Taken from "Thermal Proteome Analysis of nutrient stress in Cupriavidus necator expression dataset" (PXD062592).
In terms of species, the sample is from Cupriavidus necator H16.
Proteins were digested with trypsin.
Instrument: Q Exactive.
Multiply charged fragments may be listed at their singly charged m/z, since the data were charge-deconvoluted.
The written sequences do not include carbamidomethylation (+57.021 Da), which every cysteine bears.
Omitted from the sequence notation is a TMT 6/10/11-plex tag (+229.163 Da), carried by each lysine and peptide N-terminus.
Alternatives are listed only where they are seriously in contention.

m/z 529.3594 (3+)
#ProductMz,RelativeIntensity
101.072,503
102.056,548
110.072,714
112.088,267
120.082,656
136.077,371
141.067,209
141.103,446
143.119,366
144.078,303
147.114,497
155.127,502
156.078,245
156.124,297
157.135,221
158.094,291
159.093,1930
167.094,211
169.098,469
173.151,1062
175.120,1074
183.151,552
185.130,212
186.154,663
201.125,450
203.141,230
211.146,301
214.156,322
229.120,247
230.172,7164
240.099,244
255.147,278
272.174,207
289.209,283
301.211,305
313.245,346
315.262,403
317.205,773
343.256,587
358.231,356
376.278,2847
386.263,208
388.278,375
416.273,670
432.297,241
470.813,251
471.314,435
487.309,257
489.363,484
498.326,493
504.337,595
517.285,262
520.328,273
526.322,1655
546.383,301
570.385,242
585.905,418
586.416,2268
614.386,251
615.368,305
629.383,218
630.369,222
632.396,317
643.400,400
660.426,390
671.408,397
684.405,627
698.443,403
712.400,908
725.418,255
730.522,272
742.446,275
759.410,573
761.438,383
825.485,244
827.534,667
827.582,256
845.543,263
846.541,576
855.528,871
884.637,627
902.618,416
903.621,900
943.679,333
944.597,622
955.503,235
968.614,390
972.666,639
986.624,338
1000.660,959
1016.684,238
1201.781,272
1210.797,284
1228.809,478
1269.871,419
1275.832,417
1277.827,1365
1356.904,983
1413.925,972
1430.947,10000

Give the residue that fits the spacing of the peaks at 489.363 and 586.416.
The gap comes to 97.053. The residue that fits is proline (P), residue mass 97.053.

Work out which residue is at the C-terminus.
Lysine (K).

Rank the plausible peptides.
SVLNKPLK
Estimated probability: 99%
Alternatives: none found

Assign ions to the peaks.
230.172 tag ion, 289.209 a1, 317.205 b1, 376.278 y1, 388.278 a2, 416.273 b2, 489.363 y2, 585.905 y6^2+, 586.416 y3, 643.400 b4, 943.679 y4, 972.666 a5, 1000.660 b5, 1210.797 b7, 1269.871 y7

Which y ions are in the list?
y1, y2, y3, y4, y6 and y7.

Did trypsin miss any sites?
No missed sites.